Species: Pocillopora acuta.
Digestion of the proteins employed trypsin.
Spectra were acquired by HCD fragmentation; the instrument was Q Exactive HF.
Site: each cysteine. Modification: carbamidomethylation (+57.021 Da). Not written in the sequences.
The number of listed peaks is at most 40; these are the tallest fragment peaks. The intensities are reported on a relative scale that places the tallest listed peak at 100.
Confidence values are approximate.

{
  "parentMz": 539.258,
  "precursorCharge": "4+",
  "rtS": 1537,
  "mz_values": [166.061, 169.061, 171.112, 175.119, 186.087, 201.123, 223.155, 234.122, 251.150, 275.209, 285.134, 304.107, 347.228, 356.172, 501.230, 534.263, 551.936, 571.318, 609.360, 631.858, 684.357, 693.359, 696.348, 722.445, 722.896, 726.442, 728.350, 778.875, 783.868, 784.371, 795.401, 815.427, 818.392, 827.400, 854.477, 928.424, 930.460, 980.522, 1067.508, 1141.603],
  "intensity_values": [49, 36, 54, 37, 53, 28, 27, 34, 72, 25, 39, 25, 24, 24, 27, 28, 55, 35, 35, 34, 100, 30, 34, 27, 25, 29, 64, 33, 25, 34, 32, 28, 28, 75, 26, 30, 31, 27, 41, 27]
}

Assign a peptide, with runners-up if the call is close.
LGQSDPTM(+15.99)LQHDFETYKK
Probability: 99%

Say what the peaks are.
[(275.209, "y2"), (815.427, "y6"), (930.460, "y7"), (1067.508, "y8"), (534.263, "y8++"), (728.350, "y11++"), (778.875, "y12++"), (827.400, "y13++"), (551.936, "y13+++"), (928.424, "y15++"), (171.112, "b2"), (501.230, "b5"), (696.348, "y11-CH4SO++"), (795.401, "y13-CH4SO++"), (818.392, "y13-H2O++")]

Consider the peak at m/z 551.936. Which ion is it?
m/z 551.936 represents y13+++, namely the last 13 residues (PTMLQHDFETYKK), charge 3+.

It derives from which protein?
Transketolase (pdam_00003282, A0A3M6TIH2, Pocillopora damicornis), residues 188 to 205; the same sequence is also encoded elsewhere (other genes: 1).

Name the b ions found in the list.
b2 and b5.

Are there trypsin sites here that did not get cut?
1: after K17.